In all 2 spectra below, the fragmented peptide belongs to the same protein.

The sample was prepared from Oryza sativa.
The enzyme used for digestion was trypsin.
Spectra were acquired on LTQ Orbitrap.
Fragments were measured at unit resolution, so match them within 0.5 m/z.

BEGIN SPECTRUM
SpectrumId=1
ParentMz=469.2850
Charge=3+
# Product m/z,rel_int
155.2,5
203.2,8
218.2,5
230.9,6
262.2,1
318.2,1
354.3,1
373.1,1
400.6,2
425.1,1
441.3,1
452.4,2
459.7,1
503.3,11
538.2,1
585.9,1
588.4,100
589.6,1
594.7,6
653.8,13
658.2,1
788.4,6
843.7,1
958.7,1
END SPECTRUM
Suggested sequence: VMGIPHLVILDAK, near certain
Peak identities:
y2 218.2
y9^2+ 503.3
y11^2+ 588.4
y12^2+ 653.8
b2 230.9
b11^2+ 594.7
a2 203.2

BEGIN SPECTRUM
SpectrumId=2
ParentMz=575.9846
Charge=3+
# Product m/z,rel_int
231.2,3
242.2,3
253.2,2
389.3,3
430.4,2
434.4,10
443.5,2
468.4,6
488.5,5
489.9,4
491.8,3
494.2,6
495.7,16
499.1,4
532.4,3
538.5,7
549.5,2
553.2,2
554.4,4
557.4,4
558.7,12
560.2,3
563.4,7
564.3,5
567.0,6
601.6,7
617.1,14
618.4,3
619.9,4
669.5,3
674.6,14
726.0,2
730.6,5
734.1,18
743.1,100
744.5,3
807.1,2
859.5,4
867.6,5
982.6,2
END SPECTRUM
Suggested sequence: LKHDLHDHELVLTR, near certain
Peak identities:
y3 389.3
y4 488.5
y5 601.6
y6 730.6
y7 867.6
y7^2+ 434.4
y8 982.6
y8^2+ 491.8
y10^2+ 617.1
y11^2+ 674.6
y12^2+ 743.1
y12^3+ 495.7
b2 242.2
b6 744.5
b7 859.5
b7^2+ 430.4
b8^2+ 499.1
b9^2+ 563.4
b10^2+ 619.9
b11^2+ 669.5
y12-18^2+ 734.1
b9-18^2+ 554.4

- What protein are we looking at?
  Probable nucleoredoxin 1-2 (Os03g0405900, Q7Y0F2).

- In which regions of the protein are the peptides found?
  VMGIPHLVILDAK (120-132), LKHDLHDHELVLTR (505-518).

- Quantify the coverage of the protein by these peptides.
  In residues: 27 of 581, or 5%.